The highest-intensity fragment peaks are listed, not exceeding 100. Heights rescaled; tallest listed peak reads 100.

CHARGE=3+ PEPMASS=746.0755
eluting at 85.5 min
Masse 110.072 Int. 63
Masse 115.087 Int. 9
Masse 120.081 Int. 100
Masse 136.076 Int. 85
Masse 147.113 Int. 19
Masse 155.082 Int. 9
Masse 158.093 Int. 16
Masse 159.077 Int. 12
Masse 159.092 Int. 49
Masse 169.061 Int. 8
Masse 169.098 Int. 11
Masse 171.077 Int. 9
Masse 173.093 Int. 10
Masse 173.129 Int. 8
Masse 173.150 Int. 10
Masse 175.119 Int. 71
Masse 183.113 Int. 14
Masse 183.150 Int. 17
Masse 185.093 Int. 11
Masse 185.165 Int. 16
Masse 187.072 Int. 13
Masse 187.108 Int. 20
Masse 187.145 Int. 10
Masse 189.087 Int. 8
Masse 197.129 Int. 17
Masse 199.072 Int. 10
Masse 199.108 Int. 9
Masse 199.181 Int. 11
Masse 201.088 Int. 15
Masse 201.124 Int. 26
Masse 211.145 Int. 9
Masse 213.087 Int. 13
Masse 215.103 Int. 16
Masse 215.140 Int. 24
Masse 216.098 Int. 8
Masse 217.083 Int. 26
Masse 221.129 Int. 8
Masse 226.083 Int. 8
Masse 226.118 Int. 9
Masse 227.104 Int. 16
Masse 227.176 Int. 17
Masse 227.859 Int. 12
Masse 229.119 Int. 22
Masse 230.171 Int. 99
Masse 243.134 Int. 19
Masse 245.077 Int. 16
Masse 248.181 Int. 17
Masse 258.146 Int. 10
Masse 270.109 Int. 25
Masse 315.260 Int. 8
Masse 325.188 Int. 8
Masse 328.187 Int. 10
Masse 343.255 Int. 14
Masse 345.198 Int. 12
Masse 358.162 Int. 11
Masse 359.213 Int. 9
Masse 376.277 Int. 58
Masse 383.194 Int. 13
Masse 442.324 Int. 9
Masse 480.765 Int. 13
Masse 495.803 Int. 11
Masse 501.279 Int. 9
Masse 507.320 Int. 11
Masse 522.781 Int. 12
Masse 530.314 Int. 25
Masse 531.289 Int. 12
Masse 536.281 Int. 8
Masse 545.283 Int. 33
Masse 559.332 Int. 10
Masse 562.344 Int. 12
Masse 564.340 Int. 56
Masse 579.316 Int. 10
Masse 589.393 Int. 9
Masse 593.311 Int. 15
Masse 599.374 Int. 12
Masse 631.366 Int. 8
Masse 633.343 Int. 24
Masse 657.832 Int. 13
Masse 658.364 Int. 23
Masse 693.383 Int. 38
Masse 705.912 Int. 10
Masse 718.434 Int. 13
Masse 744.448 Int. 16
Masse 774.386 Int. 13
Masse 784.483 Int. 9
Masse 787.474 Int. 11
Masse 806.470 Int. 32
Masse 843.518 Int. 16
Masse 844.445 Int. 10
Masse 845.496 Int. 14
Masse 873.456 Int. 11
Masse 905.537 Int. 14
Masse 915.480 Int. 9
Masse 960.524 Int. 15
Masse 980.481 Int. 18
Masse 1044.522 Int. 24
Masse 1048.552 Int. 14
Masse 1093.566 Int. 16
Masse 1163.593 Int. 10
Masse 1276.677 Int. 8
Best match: DGK[TMT6plex]TLTDELEVIEGMK[TMT6plex] - 99%
Mods: a TMT 6/10/11-plex tag on K3 and a TMT 6/10/11-plex tag on K16
Molecular formula: C91[13C]8H168N20[15N]2O33S
Calculated monoisotopic mass: 2235.2074 Da
Mass error: -1.2 ppm
Bonds covered: 12 of 15
Protein match: Heat shock protein 60A (Hsp60A, O02649)
Location: 199-214
Taxon: Drosophila melanogaster
Observed mass: 2235.205 Da
Order taken from the database: D1-K3, L9-E10
Assigned peaks: 230.171 (whole tag), 358.162 (int. DEL), 376.277 (y1), 480.765 (b7²⁺), 507.320 (y2), 530.314 (b3), 536.281 (b8-H2O²⁺), 545.283 (b8²⁺), 564.340 (y3), 593.311 (b9-NH3²⁺), 631.366 (b4), 657.832 (b10-NH3²⁺), 693.383 (y4), 744.448 (b5), 806.470 (y5), 845.496 (b6), 905.537 (y6), 960.524 (b7)

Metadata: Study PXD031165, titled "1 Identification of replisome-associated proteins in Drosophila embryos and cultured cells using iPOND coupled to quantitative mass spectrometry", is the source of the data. The sample analysed here came from Drosophila melanogaster. EdU pulse (about 10 min) or thymidine chase (30 min), formaldehyde fixation, click biotinylation, streptavidin capture; trypsin digestion, TMT10plex labelling, MudPIT LC-MS/MS on Exploris 480 (embryos) or Q Exactive HF (S2 cells), Proteome Discoverer search results. Sample conditions: extract: iPOND streptavidin pull-down of EdU-labelled nascent chromatin; multiplexed conditions: EdU pulse and thymidine chase replicates. The digest was prepared with trypsin. Fragmentation used: HCD.